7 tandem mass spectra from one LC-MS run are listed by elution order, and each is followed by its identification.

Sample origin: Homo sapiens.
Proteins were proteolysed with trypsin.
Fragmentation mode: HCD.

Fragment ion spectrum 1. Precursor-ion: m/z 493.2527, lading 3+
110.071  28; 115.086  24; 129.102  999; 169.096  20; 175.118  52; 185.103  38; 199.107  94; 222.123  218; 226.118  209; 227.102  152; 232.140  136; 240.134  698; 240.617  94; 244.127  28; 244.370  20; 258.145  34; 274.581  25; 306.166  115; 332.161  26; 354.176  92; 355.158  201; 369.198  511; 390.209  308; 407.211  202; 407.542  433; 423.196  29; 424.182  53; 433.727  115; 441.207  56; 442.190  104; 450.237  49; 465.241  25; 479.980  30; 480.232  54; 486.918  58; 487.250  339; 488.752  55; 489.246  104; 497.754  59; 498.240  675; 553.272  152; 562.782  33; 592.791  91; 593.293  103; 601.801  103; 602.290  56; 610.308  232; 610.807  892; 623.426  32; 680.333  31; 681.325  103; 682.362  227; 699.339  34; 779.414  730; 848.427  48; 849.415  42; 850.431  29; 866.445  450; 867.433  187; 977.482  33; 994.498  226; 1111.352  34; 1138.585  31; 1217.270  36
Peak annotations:
  175.12 y1+ +R
  232.14 y2+ +G
  369.20 y3+ +H
  185.10 y3++
  498.24 y4+ +E
  682.36 y6+ +AI
  779.41 y7+ +P
  390.21 y7++
  994.50 y9+ +QS
  497.75 y9++
  610.31 y11++ +PQ
  407.21 y11+++
  258.15 b2+ +EK
  866.45 b8+
  433.73 b8++
  480.23 y4-H2O+
  240.62 y4-H2O++
  977.48 y9-NH3+
  488.75 y9-H2O++
  489.25 y9-NH3++
  553.27 y10-NH3++
  601.80 y11-NH3++
  240.13 b2-H2O+
  169.10 b3-H2O++
  465.24 b4-H2O+
  680.33 b6-H2O+
  681.33 b6-NH3+
  848.43 b8-H2O+
  849.42 b8-NH3+
  486.92 precursor-H2O+++
  487.25 precursor-NH3+++
  226.12 int. PQ
  354.18 int. PQQ
  441.21 int. PQQS
  110.07 imm. H
  407.54 y11+++ iso1
  610.81 y11++ iso1
Peptide candidates:
1. EKPQQSPAIEHGR selected as M+1 (probable)
Molecular formula: C62H101N21O21 | Calculated mass: 1475.7481 Da | Bond coverage: 9 of 12 | From protein: Myeloid leukemia factor 1 (MLF1, P58340)

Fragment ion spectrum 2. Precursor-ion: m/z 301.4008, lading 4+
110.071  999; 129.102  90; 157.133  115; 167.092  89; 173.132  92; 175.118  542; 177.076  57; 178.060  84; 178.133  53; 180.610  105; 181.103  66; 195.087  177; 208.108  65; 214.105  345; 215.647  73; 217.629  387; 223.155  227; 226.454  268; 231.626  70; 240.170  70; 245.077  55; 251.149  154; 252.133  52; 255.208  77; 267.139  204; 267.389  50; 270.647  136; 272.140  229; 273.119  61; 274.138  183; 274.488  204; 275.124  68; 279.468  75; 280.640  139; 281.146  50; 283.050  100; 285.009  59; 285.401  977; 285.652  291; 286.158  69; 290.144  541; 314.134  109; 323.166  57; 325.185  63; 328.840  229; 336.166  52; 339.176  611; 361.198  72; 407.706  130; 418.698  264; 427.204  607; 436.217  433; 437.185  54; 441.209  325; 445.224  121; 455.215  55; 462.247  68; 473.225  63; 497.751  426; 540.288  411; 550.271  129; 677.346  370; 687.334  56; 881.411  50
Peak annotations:
  175.12 y1+ +R
  290.14 y2+ +D
  427.20 y3+ +H
  214.11 y3++
  540.29 y4+ +I
  270.65 y4++
  677.35 y5+ +H
  339.18 y5++
  226.45 y5+++
  407.71 y6++ +H
  272.14 y6+++
  436.22 y7++ +G
  328.84 y8+++ +I
  273.12 y2-NH3+
  325.19 b4-CH4SO+
  462.25 b5-CH4SO+
  285.40 precursor-CH4SO++++
  167.09 int. GH-CO
  195.09 int. GH
  223.16 int. HI-CO
  251.15 int. HI
  275.12 int. HH
  110.07 imm. H
  285.65 precursor-CH4SO++++ iso1
Peptide candidates:
1. M(ox)AIGHHIHDR (secure)
Molecular formula: C50H79N19O14S | Calculated mass: 1201.5775 Da | Bond coverage: 8 of 9 | From protein: Myeloid leukemia factor 1 (MLF1, P58340)

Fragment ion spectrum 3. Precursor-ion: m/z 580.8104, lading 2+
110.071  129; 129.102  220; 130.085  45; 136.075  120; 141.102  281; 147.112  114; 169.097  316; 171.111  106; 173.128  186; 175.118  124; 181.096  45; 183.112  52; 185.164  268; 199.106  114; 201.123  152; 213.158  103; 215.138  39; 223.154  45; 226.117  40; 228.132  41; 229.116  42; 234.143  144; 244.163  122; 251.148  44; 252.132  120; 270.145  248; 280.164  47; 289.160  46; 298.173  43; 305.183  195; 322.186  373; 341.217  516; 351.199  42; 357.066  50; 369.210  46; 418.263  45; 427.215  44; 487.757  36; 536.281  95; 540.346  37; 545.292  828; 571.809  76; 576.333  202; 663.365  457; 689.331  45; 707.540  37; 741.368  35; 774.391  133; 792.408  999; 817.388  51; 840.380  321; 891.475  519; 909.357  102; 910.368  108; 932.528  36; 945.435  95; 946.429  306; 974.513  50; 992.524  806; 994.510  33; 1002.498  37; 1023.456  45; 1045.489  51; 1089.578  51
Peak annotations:
  147.11 y1+ +K
  234.14 y2+ +S
  305.18 y3+ +A
  418.26 y4+ +I
  576.33 y6+ +GT
  663.37 y7+ +S
  792.41 y8+ +E
  891.48 y9+ +V
  992.52 y10+ +T
  1089.58 y11+ +P
  545.29 y11++
  169.10 b2+ +AP
  270.15 b3+ +T
  369.21 b4+ +V
  129.10 y1-H2O+
  130.09 y1-NH3+
  774.39 y8-H2O+
  974.51 y10-H2O+
  487.76 y10-H2O++
  536.28 y11-H2O++
  252.13 b3-H2O+
  351.20 b4-H2O+
  141.10 a2+
  341.22 a4+
  571.81 precursor-H2O++
  171.11 int. PT-CO
  173.13 int. TV-CO
  181.10 int. PT-H2O
  183.11 int. TV-H2O
  199.11 int. PT
  201.12 int. TV
  215.14 int. TI
  229.12 int. VE
  280.16 int. PTV-H2O
  298.17 int. PTV
  427.22 int. PTVE
Peptide candidates:
1. APTVESGTIASK (secure)
Molecular formula: C49H85N13O19 | Calculated mass: 1159.6085 Da | Bond coverage: 10 of 11 | From protein: Centrosomal protein of 295 kDa (CEP295, Q9C0D2)

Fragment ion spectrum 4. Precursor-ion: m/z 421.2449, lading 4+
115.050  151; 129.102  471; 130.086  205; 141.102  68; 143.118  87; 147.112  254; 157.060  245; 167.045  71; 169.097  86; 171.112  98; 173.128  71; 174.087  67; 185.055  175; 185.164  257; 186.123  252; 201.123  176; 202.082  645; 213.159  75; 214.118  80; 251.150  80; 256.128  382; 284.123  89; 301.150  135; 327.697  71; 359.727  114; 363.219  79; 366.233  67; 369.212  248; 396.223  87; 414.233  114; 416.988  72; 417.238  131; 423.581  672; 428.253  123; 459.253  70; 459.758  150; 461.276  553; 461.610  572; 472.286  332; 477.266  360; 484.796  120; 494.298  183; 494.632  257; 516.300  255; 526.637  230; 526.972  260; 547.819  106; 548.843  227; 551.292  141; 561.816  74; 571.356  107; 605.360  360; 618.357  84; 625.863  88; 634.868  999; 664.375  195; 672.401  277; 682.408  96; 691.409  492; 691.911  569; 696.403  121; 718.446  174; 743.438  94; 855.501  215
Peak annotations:
  147.11 y1+ +K
  477.27 y5+
  605.36 y6+ +K
  718.45 y7+ +I
  359.73 y7++
  855.50 y8+ +H
  428.25 y8++
  484.80 y9++ +L
  548.84 y10++ +K
  366.23 y10+++
  634.87 y12++ +GD
  423.58 y12+++
  691.41 y13++ +L
  461.28 y13+++
  494.30 y14+++ +V
  202.08 b2+ +SN
  301.15 b3+ +V
  414.23 b4+ +L
  129.10 y1-H2O+
  130.09 y1-NH3+
  459.25 y5-H2O+
  625.86 y12-H2O++
  682.41 y13-H2O++
  185.06 b2-NH3+
  284.12 b3-NH3+
  396.22 b4-H2O+
  174.09 a2+
  416.99 precursor-NH3++++
  143.12 int. LG-CO
  171.11 int. LG
  185.16 int. VL-CO
  186.12 int. KG
  213.16 int. VL
  214.12 int. NV
  251.15 int. LH
  417.24 precursor-NH3++++ iso1
  461.61 y13+++ iso1
  494.63 y14+++ iso1
  691.91 y13++ iso1
Peptide candidates:
1. SNVLGDKLHIKGSSVK (secure)
Molecular formula: C73H128N22O23 | Calculated mass: 1680.9523 Da | Bond coverage: 10 of 15 | From protein: Myeloid leukemia factor 1 (MLF1, P58340)

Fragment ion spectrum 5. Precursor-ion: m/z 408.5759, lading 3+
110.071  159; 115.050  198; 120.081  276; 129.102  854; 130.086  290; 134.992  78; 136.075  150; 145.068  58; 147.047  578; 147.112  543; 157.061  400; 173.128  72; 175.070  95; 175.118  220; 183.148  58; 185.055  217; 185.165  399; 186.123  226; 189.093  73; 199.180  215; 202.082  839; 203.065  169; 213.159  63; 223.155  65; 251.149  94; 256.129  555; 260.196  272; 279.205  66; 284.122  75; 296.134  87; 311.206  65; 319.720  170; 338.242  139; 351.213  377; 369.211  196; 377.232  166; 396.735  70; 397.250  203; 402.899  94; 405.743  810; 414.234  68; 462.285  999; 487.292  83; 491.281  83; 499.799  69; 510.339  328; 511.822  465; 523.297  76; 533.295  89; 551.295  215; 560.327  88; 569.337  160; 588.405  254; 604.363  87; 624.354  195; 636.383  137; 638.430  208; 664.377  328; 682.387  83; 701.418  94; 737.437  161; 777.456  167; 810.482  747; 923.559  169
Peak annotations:
  147.11 y1+ +K
  260.20 y2+ +I
  397.25 y3+ +H
  510.34 y4+ +L
  638.43 y5+ +K
  319.72 y5++
  377.23 y6++ +D
  810.48 y7+ +G
  405.74 y7++
  923.56 y8+ +L
  462.29 y8++
  511.82 y9++ +V
  202.08 b2+ +SN
  414.23 b4+ +VL
  129.10 y1-H2O+
  130.09 y1-NH3+
  311.21 y5-NH3++
  396.74 y7-H2O++
  560.33 y10-NH3++
  185.06 b2-NH3+
  284.12 b3-NH3+
  402.90 precursor-NH3+++
  185.17 int. VL-CO
  213.16 int. VL
  223.16 int. LH-CO
  251.15 int. LH
  110.07 imm. H
Peptide candidates:
1. SNVLGDKLHIK (secure)
Molecular formula: C54H94N16O16 | Calculated mass: 1222.7034 Da | Bond coverage: 9 of 10 | From protein: Myeloid leukemia factor 1 (MLF1, P58340)

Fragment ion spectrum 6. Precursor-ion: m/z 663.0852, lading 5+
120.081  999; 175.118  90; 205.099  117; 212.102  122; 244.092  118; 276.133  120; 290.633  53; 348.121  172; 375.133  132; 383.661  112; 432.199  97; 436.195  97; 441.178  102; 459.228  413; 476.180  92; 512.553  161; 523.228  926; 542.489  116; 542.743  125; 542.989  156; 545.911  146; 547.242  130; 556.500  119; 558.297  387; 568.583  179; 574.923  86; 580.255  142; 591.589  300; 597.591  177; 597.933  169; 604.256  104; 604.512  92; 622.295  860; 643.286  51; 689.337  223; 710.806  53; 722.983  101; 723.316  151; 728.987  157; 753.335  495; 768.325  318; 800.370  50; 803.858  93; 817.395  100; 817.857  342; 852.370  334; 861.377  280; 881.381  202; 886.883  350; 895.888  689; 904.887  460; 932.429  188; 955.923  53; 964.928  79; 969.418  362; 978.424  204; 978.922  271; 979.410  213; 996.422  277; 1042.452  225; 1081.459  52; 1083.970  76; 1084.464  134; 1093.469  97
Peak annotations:
  175.12 y1+ +R
  436.20 y3+ +NM(ox)
  523.23 y4+ +S
  622.30 y5+ +V
  753.34 y6+ +M
  996.42 y8+ +DQ
  580.26 b5+
  290.63 b5++
  383.66 b7++ +GE
  441.18 b8++ +D
  1081.46 b10+ +SL
  710.81 b13++ +THT
  768.33 b14++ +D
  512.55 b14+++
  817.86 b15++ +V
  861.38 b16++ +S
  904.89 b17++ +S
  978.42 b18++ +F
  1042.45 b19++ +Q
  728.99 b20+++ +T
  459.23 y4-CH4SO+
  558.30 y5-CH4SO+
  689.34 y6-CH4SO+
  817.40 y7-CH4SO+
  432.20 y7-H2O++
  476.18 b9-NH3++
  852.37 b16-H2O++
  895.89 b17-H2O++
  969.42 b18-H2O++
  1083.97 b20-H2O++
  1084.46 b20-NH3++
  244.09 int. DQ
  276.13 int. FQ
  348.12 int. TMD
  375.13 int. MDQ
  120.08 imm. F
  978.92 b18++ iso1
Peptide candidates:
1. RGHNDGEDSLTHTDVSSFQTMDQMVSNM(ox)R (secure)
Molecular formula: C131H207N43O52S3 | Calculated mass: 3310.4037 Da | Bond coverage: 18 of 28 | From protein: Myeloid leukemia factor 1 (MLF1, P58340)

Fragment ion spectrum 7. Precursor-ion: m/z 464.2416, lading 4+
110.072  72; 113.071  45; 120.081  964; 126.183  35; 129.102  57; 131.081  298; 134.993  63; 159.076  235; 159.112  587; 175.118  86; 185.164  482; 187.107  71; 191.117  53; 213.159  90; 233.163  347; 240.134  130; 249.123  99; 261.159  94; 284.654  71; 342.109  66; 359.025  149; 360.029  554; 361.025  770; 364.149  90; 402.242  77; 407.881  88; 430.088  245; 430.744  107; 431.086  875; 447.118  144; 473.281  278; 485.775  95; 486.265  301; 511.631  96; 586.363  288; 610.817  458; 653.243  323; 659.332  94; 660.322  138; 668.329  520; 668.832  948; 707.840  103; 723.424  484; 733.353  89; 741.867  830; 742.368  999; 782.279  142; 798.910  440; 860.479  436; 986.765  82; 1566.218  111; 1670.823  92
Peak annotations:
  175.12 y1+ +R
  402.24 y3+ +LN
  473.28 y4+ +A
  586.36 y5+ +L
  723.42 y6+ +H
  860.48 y7+ +H
  430.74 y7++
  610.82 y10++ +TMQ
  668.33 y11++ +D
  741.87 y12++ +F
  159.08 b2+ +AS
  486.27 y8-NH3++
  659.33 y11-H2O++
  733.35 y12-NH3++
  240.13 b3-H2O+
  131.08 a2+
  364.15 int. FDT
  110.07 imm. H
  120.08 imm. F
  668.83 y11++ iso1
  742.37 y12++ iso1
Peptide candidates:
1. ASVLFDTMQHHLALNR selected as M+1 (probable)
Molecular formula: C81H129N25O23S | Calculated mass: 1851.9414 Da | Bond coverage: 10 of 15 | From protein: Microtubule-associated protein 1B (MAP1B, P46821)